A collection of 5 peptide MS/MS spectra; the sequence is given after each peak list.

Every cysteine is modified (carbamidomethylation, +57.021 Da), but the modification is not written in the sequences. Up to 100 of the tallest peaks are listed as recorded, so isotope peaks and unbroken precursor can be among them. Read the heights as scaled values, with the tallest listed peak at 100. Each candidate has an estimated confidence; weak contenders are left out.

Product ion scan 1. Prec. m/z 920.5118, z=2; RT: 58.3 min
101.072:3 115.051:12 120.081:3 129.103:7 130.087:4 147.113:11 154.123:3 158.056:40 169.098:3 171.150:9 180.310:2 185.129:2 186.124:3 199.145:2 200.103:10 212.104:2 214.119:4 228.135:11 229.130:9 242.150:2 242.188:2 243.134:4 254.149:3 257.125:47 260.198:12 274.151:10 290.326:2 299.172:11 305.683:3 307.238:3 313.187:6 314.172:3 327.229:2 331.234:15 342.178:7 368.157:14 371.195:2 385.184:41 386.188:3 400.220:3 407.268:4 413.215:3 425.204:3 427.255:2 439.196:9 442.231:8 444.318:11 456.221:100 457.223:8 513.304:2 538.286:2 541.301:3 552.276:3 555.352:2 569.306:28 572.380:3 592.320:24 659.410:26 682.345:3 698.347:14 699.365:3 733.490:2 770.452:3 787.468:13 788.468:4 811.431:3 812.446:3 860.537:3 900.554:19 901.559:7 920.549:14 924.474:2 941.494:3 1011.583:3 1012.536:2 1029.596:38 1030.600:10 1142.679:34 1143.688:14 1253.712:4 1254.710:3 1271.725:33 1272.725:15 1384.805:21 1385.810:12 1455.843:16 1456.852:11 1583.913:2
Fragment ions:
147.113,y1 +K
260.198,y2 +L
331.234,y3 +A
444.318,y4 +L
572.380,y5 +Q
659.410,y6 +S
787.468,y7 +Q
900.554,y8 +L
1029.596,y9 +E
1142.679,y10 +I
1271.725,y11 +E
1384.805,y12 +L
1455.843,y13 +A
1583.913,y14 +Q
158.056,b1 +[Carbamyl]-N
257.125,b2 +V
385.184,b3 +Q
456.221,b4 +A
569.306,b5 +L
698.347,b6 +E
811.431,b7 +I
129.103,y1-H2O
130.087,y1-NH3
242.188,y2-H2O
555.352,y5-NH3
1011.583,y9-H2O
1253.712,y11-H2O
368.157,b3-NH3
439.196,b4-NH3
552.276,b5-NH3
229.130,a2
185.129,int AL
200.103,int QA
228.135,int VQ
242.150,int LQ
243.134,int LE
299.172,int VQA
313.187,int QAL
314.172,int ALE
371.195,int ELQ
400.220,int SQLA
427.255,int ALEI
442.231,int QALE
101.072,imm(Q)
386.188,b3+i
457.223,b4+i
788.468,y7+i
901.559,y8+i
1030.600,y9+i
1143.688,y10+i
1254.710,y11-H2O+i
1272.725,y11+i
1385.810,y12+i
1456.852,y13+i
Top candidate: [Carbamyl]-NVQALEIELQSQLALK
How sure: very likely, 90%
Modifications: carbamylation on the N-terminus
Monoisotopic mass: 1839.0102 Da

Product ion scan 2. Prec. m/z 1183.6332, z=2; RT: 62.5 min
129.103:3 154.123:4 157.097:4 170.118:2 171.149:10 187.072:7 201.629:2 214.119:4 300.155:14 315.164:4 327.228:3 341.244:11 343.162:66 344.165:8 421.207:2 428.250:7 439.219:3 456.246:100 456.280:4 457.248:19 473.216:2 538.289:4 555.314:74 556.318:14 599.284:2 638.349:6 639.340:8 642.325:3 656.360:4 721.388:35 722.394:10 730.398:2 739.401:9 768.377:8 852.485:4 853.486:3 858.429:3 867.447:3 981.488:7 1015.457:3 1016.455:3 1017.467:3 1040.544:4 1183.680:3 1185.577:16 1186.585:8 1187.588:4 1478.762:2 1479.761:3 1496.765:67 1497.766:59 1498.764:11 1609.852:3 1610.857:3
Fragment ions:
439.219,y3 +EYK
538.289,y4 +V
639.340,y5 +T
768.377,y6 +E
867.447,y7 +V
981.488,y8 +N
1185.577,y10 +GF
1496.765,y13 +PTI
1609.852,y14 +I
157.097,b1 +[Carbamyl]-L
214.119,b2 +G
343.162,b3 +E
456.246,b4 +I
555.314,b5 +V
656.360,b6 +T
421.207,y3-H2O
1478.762,y13-H2O
638.349,b6-H2O
739.401,b7-H2O
852.485,b8-H2O
129.103,a1
315.164,a3
428.250,a4
187.072,int GE
300.155,int GEI
344.165,b3+i
457.248,b4+i
556.318,b5+i
853.486,b8-H2O+i
1186.585,y10+i
1187.588,y10+2i
1479.761,y13-H2O+i
1497.766,y13+i
1498.764,y13+2i
1610.857,y14+i
Top candidate: [Carbamyl]-LGEIVTTIPTIGFNVETVEYK
How sure: very likely, 90%
Modifications: carbamylation on the N-terminus
Monoisotopic mass: 2365.2417 Da

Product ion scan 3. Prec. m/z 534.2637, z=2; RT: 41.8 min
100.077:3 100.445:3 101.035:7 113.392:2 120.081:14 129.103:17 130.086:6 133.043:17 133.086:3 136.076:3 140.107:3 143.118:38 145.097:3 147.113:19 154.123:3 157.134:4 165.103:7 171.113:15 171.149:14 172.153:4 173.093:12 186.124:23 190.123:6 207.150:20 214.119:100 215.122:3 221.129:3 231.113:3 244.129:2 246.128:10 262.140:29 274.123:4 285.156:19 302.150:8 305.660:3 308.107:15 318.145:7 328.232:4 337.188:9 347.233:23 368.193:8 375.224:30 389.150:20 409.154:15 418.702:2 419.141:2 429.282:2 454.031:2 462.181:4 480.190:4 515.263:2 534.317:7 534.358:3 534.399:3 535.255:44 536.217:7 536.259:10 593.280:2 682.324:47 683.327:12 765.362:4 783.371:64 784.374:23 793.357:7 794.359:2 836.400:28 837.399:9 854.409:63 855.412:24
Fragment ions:
147.113,y1 +K
262.140,y2 +D
375.224,y3 +L
682.324,y5 +FC
783.371,y6 +T
854.409,y7 +A
101.035,b1 +[Carbamyl]-G
214.119,b2 +L
285.156,b3 +A
129.103,y1-H2O
130.086,y1-NH3
244.129,y2-H2O
765.362,y6-H2O
836.400,y7-H2O
418.702,y7-H2O(2+)
368.193,b4-H2O
515.263,b5-H2O
186.124,a2
145.097,int AT-CO
173.093,int AT
246.128,int CL-CO
274.123,int CL
308.107,int FC
389.150,int CLD
409.154,int TFC
480.190,int ATFC
536.217,int FCLD
120.081,imm(F)
133.043,imm(C(cam))
215.122,b2+i
683.327,y5+i
784.374,y6+i
837.399,y7-H2O+i
855.412,y7+i
Top candidate: [Carbamyl]-GLATFCLDK
How sure: very likely, 85%
Modifications: carbamylation on the N-terminus
Monoisotopic mass: 1066.5117 Da

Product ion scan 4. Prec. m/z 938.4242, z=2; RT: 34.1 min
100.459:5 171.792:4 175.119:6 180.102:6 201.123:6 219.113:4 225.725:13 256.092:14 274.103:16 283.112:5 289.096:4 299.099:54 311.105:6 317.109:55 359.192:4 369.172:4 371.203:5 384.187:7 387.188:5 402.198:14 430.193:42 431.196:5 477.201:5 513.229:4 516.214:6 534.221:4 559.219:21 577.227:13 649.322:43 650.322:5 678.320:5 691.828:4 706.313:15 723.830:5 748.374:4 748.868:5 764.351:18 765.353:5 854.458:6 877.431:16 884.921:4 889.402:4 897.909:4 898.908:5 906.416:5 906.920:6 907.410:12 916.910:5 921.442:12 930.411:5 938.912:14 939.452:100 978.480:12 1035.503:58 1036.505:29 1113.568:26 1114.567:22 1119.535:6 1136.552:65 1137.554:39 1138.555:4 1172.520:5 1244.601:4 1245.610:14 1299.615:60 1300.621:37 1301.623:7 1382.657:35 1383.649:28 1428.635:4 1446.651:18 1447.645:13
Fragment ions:
649.322,y4
764.351,y5 +D
877.431,y6 +L
978.480,y7 +T
1035.503,y8 +G
1136.552,y9 +T
1299.615,y10 +Y
1446.651,y11 +M[Oxidation]
723.830,y11(2+)
317.109,b3 +[Carbamyl]-GTD
430.193,b4 +I
577.227,b5 +M[Oxidation]
1119.535,y9-NH3
1382.657,y11-CH4SO
1428.635,y11-H2O
691.828,y11-CH4SO(2+)
299.099,b3-H2O
513.229,b5-CH4SO
559.219,b5-H2O
402.198,a4
906.416,precursor-CH4SO(2+)
283.112,int M[Oxidation]Y-CO
311.105,int M[Oxidation]Y
387.188,int GTLD
477.201,int TDIM[Oxidation]
431.196,b4+i
650.322,y4+i
765.353,y5+i
906.920,precursor-CH4SO(2+)+i
1036.505,y8+i
1137.554,y9+i
1138.555,y9+2i
1300.621,y10+i
1301.623,y10+2i
1383.649,y11-CH4SO+i
1447.645,y11+i
Top candidate: [Carbamyl]-GTDIM[Oxidation]YTGTLDCWRK
How sure: very likely, 85%
Modifications: carbamylation on the N-terminus and oxidation on M5
Monoisotopic mass: 1874.8291 Da

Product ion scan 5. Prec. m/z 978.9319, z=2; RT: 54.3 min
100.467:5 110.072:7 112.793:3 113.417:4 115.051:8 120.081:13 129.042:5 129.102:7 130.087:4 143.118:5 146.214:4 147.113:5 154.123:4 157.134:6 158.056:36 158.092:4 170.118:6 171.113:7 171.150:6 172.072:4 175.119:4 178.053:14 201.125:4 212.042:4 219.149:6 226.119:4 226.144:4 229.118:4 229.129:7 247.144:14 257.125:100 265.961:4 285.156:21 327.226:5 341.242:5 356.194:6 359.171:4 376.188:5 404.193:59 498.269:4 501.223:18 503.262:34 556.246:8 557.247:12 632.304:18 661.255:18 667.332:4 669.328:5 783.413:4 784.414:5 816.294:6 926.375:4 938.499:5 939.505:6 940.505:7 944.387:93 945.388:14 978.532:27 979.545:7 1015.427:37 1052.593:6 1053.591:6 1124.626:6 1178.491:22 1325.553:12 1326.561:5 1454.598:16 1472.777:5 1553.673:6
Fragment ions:
147.113,y1 +K
501.223,y4 +GHC
661.255,y5 +C
944.387,y7 +PW
1015.427,y8 +A
1178.491,y9 +Y
1325.553,y10 +F
1454.598,y11 +E
1553.673,y12 +V
158.056,b1 +[Carbamyl]-N
257.125,b2 +V
404.193,b3 +F
503.262,b4 +V
632.304,b5 +E
129.102,y1-H2O
130.087,y1-NH3
229.129,a2
201.125,int VE-CO
219.149,int VF-CO
229.118,int VE
247.144,int VF
376.188,int FVE
110.072,imm(H)
120.081,imm(F)
945.388,y7+i
1326.561,y10+i
Top candidate: [Carbamyl]-NVFVEFYAPWCGHCK
How sure: very likely, 90%
Modifications: carbamylation on the N-terminus
Monoisotopic mass: 1955.8447 Da

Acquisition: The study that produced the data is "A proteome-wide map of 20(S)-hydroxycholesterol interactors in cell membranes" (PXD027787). The sample was taken from Mus musculus. Conditions of this sample: strain: NIH3T3; material: cell lysate; extract: biotinylated 20(S)-hydroxycholesterol probe pulldown. Enzymatic digestion was performed using trypsin. Method used for fragmentation: HCD.